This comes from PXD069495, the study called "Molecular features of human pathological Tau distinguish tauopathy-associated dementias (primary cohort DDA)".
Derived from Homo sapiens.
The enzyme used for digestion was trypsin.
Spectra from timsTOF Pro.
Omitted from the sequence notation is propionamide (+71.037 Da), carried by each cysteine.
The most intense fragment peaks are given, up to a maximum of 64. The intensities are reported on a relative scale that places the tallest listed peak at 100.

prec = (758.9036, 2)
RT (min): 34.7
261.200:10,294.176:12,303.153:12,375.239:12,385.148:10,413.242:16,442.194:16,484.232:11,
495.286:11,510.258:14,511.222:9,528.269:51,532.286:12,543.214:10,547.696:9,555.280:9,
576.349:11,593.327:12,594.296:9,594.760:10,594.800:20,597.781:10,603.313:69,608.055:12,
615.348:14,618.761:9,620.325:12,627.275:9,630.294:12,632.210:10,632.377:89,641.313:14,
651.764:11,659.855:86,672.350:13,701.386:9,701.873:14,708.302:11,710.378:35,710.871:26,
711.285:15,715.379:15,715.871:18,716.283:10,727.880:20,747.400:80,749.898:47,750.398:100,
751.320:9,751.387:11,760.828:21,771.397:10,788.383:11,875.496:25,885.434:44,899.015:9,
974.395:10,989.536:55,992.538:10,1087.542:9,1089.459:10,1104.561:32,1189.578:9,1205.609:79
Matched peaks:
  375.239 y3
  413.242 b4
  510.258 b5-H2O
  528.269 b5
  594.800 y11-NH3(2+)
  603.313 y11(2+)
  615.348 y6-NH3
  632.377 y6
  659.855 y12(2+)
  701.873 y13-NH3(2+)
  710.378 y13(2+)
  747.400 y7
  749.898 p-H2O(2+)
  750.398 p-NH3(2+)
  875.496 y8
  885.434 b8
  989.536 y9
  1087.542 y10-NH3
  1104.561 y10
  1205.609 y11
Assignment: PTITDNKDGTVTVR
Assignment confidence: firm
Modified residues: none; Monoisotopic mass: 1515.7893 Da; Mass error: +2.2 ppm; Backbone bonds with an ion: 9 of 13; Observed mass: 1515.793 Da; Specificity: one end was not made by the enzyme